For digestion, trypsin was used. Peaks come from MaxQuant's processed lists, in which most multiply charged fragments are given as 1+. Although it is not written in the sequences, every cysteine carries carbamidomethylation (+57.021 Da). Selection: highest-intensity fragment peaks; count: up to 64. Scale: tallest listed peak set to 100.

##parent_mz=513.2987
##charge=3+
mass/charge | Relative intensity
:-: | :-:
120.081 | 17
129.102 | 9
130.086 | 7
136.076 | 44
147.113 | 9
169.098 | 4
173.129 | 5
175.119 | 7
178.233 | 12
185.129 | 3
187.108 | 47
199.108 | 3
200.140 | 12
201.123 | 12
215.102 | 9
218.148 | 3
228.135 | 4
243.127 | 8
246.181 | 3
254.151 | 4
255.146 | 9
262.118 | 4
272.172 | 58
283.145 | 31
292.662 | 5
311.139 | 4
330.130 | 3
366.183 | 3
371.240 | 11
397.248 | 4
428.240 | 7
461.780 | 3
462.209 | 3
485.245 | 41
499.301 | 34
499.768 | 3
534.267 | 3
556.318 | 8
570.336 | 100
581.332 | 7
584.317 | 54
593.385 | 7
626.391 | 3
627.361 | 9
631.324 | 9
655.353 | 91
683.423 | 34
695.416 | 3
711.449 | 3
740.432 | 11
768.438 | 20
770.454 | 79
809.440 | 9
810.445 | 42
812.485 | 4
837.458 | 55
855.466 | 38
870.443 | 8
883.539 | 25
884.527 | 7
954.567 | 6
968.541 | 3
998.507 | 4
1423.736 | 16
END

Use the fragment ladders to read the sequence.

With a charge of 3+, the precursor at m/z 513.2987 amounts to 1536.874 Da as a neutral molecule.

y fragments, read from the C-terminus, starting with one water and one proton (19.018):
y1 175.119: +156.101 = R
y2 272.172: +97.053 = P
y3 371.240: +99.068 = V
y4 499.301: +128.061 = Q
y5 570.336: +71.035 = A
y6 683.423: +113.087 = L/I
y7 770.454: +87.031 = S
y8 883.539: +113.085 = L/I
y9 954.567: +71.028 = A
Remaining mass between the last y ion and MH+: 583.31 = a gap, not read here

Reading from the N-terminal end, the b series starts at a proton (1.007):
b? 485.245: +484.238 = a gap, not read here
b? 584.317: +99.072 = V
b? 655.353: +71.036 = A
b? 768.438: +113.085 = L/I
b? 855.466: +87.028 = S
b? 968.541: +113.075 = L/I

What the steps support is (484.238 Da)VALSLAQVPR; they leave the rest open. Any L could be I.

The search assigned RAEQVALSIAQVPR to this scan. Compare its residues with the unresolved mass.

RAEQ weighs 484.239, for the gap of 484.238.
Its calculated mass is 1536.874 Da, and the precursor gives 1536.874.

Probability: 0.99
Fragment annotation: 175.119: y1, 272.172: y2, 371.240: y3, 499.301: y4, 570.336: y5, 683.423: y6, 770.454: y7, 883.539: y8, 954.567: y9, 485.245: b4, 243.127: b4++, 584.317: b5, 292.662: b5++, 655.353: b6, 768.438: b7, 855.466: b8, 428.240: b8++, 968.541: b9, 255.146: y2-NH3, 837.458: b8-H2O, 556.318: a5, 627.361: a6, 173.129: int LS-CO, 185.129: int AL, 200.140: int QV-CO, 201.123: int LS, 228.135: int QV